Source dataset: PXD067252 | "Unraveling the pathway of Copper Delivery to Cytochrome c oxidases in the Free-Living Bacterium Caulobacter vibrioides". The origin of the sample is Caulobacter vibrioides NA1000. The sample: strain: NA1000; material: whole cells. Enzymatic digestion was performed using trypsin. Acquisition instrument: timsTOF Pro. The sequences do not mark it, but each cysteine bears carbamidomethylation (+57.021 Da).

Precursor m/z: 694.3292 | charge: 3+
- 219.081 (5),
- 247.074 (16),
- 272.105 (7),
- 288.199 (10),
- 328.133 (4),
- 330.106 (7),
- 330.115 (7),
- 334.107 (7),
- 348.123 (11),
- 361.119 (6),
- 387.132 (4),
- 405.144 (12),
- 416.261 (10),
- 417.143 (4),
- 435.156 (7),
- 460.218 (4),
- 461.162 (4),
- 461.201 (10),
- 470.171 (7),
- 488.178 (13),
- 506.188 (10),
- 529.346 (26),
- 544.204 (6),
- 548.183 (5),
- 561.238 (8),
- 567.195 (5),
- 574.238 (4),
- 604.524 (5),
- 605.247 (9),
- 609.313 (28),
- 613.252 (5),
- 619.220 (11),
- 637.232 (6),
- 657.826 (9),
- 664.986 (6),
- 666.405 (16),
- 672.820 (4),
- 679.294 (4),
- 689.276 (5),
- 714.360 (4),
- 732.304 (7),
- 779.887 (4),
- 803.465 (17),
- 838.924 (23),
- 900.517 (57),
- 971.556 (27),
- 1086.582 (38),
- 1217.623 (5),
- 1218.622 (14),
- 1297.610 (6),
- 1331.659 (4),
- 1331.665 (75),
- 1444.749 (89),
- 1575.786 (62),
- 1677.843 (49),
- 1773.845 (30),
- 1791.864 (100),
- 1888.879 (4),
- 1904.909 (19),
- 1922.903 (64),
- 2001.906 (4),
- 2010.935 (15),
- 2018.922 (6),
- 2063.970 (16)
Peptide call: ASMDTMINMDAPHHLQLR 99%
Modifications: none
Chemical formula: C86H141N27O27S3
Precursor mass error: +0.3 ppm
Matched intensity: 78%
Bonds covered: 14 of 17
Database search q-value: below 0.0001
Order not fixed by the main ion series: A1-S2, Q16-R18
Assignments: 416.26: y(3); 529.35: y(4); 666.41: y(5); 803.47: y(6); 900.52: y(7); 971.56: y(8); 1086.58: y(9); 1217.62: y(10); 609.31: y(10)²⁺; 1331.67: y(11); 1444.75: y(12); 1575.79: y(13); 838.92: y(14)²⁺; 1791.86: y(15); 1922.90: y(16); 405.14: b(4); 506.19: b(5); 637.23: b(6); 657.83: y(11)-NH3²⁺; 714.36: y(12)-NH3²⁺; 779.89: y(13)-NH3²⁺; 1773.85: y(15)-H2O; 1904.91: y(16)-H2O; 272.11: b(3)-H2O; 387.13: b(4)-H2O; 488.18: b(5)-H2O; 619.22: b(6)-H2O; 732.30: b(7)-H2O; 219.08: int SM; 247.07: int MD; 330.12: int MDT-H2O; 334.11: int SMD; 348.12: int MDT; 361.12: int NMD; 435.16: int SMDT